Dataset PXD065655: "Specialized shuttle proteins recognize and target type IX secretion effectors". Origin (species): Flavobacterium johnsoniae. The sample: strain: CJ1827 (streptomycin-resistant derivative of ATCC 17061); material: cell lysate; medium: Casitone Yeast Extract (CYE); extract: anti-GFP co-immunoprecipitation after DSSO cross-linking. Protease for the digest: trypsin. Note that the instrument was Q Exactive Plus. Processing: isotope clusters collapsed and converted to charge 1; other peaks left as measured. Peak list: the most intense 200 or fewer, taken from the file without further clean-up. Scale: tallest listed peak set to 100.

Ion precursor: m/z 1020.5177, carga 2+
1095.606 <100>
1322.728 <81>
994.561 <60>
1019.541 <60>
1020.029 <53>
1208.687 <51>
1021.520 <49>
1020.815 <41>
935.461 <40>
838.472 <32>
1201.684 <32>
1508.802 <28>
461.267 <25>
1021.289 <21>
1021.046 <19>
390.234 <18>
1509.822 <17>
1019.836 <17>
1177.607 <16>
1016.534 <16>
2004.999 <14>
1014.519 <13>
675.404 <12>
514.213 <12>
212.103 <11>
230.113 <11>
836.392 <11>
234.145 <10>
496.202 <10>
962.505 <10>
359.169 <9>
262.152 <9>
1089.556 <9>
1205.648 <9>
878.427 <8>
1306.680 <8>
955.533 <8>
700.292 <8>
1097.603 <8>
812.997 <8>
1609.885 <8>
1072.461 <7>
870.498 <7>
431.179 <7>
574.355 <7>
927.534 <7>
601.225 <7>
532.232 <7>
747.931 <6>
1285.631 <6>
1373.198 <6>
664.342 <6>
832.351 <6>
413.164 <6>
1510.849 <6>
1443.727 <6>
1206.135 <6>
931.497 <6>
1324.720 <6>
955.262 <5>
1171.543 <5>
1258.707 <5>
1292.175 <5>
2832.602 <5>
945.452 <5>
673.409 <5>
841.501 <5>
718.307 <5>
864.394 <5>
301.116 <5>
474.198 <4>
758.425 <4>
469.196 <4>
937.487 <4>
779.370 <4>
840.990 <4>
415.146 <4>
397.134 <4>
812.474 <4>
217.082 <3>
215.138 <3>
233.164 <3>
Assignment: VDDTTWNLTGVYTIAGVSK (prob. 99%)
PTMs: none
Mass error: -0.1 ppm
Share of listed intensity explained: 41%
Bond coverage: 12 of 18
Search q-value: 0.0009
Protein match: YceI-like domain-containing protein (SAMN05444388_101122, A0A1M5FVA0)
Stretches of unproven order: V1-T4, G10-V11, G16-V17, S18-K19
Assigned peaks: 215.14 (LT internal), 217.08 (DT internal), 234.15 (y2), 390.23 (y4), 413.16 (b4-H2O), 431.18 (b4), 461.27 (y5), 514.21 (b5-H2O), 532.23 (b5), 574.36 (y6), 675.40 (y7), 700.29 (b6-H2O), 718.31 (b6), 832.35 (b7), 838.47 (y8), 994.56 (y10), 1095.61 (y11), 1208.69 (y12), 1322.73 (y13), 1508.80 (y14), 1609.89 (y15)